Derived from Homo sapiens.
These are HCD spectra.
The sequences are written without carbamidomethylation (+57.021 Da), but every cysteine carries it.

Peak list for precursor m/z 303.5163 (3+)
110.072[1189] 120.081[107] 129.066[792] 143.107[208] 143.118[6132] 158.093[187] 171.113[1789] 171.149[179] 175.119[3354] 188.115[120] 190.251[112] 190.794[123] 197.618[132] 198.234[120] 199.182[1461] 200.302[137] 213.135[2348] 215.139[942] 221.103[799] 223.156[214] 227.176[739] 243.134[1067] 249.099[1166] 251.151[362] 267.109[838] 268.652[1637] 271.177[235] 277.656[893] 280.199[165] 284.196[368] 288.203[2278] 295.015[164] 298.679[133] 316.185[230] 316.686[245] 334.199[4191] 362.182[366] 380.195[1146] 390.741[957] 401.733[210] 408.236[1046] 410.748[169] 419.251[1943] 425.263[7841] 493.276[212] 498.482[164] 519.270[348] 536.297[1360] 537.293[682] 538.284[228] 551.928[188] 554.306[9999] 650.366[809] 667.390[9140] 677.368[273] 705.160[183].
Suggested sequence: AGLLEHLR - 90%; alternatively AGLIEHIR - 5%
I/L variants: identical fragment masses.
Elemental formula: C40H69N13O11
Theoretical neutral mass: 907.5240 Da
Precursor mass error: +3.4 ppm
Backbone bonds with an ion: 7 of 7
Annotation for the first candidate: y1 = 175.119, y2 = 288.203, y3 = 425.263, y3^2 = 213.135, y4 = 554.306, y4^2 = 277.656, y5 = 667.390, y5^2 = 334.199, y6^2 = 390.741, y7^2 = 419.251, b2 = 129.066, y1-NH3 = 158.093, y2-NH3 = 271.177, y3-NH3 = 408.236, y4-H2O = 536.297, y4-H2O^2 = 268.652, y5-NH3 = 650.366, int(GL-CO) = 143.118, int(GL) = 171.113, int(LL-CO) = 199.182, int(LE-CO) = 215.139, int(HL-CO) = 223.156, int(LL) = 227.176, int(LE) = 243.134, int(EH-H2O) = 249.099, int(HL) = 251.151, int(EH) = 267.109, int(GLL) = 284.196, int(LEH-H2O) = 362.182, int(LEH) = 380.195, int(LLEH) = 493.276, imm. H = 110.072